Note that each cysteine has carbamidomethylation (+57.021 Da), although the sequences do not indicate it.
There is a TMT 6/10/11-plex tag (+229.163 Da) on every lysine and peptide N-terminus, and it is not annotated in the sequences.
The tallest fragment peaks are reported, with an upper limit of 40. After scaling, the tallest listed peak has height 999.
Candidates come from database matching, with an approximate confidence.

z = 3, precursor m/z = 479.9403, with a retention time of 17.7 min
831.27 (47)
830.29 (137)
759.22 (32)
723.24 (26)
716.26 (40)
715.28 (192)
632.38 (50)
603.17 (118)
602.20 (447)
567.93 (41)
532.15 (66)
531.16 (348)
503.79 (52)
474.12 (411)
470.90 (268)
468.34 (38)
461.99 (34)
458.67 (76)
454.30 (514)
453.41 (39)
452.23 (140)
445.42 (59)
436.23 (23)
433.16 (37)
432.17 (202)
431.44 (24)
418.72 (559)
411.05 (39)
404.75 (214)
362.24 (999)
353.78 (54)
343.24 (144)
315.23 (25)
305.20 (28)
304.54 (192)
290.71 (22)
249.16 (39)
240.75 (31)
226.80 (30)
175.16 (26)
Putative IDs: {"LHQDLAVQER": "99%"}
Mods: only the fixed ones
Elemental formula: C59[13C]4H105N18[15N]O19
Precursor mass error: +3.6 ppm
Backbone bonds with an ion: 9 of 9
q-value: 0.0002
Protein: Ras association domain-containing protein 7 (RASSF7, Q02833)
Taxon: Homo sapiens
Precursor neutral mass: 1436.799 Da
Residues whose order the peaks leave open: none
Annotated peaks:
m/z 240.75: b(2)²⁺
m/z 304.54: b(3)²⁺
m/z 315.23: a(1)
m/z 343.24: b(1)
m/z 362.24: b(4)²⁺
m/z 418.72: b(5)²⁺
m/z 432.17: y(3)
m/z 433.16: y(3) isotope
m/z 452.23: a(2)
m/z 454.30: b(6)²⁺
m/z 470.90: y(8)-H2O²⁺
m/z 474.12: precursor-H2O³⁺
m/z 503.79: b(7)²⁺
m/z 531.16: y(4)
m/z 532.15: y(4) isotope
m/z 567.93: b(8)²⁺
m/z 602.20: y(5)
m/z 603.17: y(5) isotope
m/z 632.38: b(9)²⁺
m/z 715.28: y(6)
m/z 716.26: y(6) isotope
m/z 723.24: b(4)
m/z 830.29: y(7)
m/z 831.27: y(7) isotope

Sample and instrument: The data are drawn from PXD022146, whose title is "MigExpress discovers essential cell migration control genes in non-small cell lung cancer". The sample is from Homo sapiens. Urea lysis, in-solution tryptic digestion, SepPAK cleanup, TMT10plex labelling, trimodal mixed-mode fractionation into 32 fractions; DDA multi-notch MS3 on Orbitrap Fusion Lumos, 1 h gradient per fraction. Recorded for this sample: material: cultured cells (cell lysate); medium: RPMI with 10% FBS. The proteins had been digested by trypsin. The instrument in this experiment was Orbitrap Fusion Lumos; ions were fragmented by CID. Fragments were measured at unit resolution, so match them within 0.5 m/z.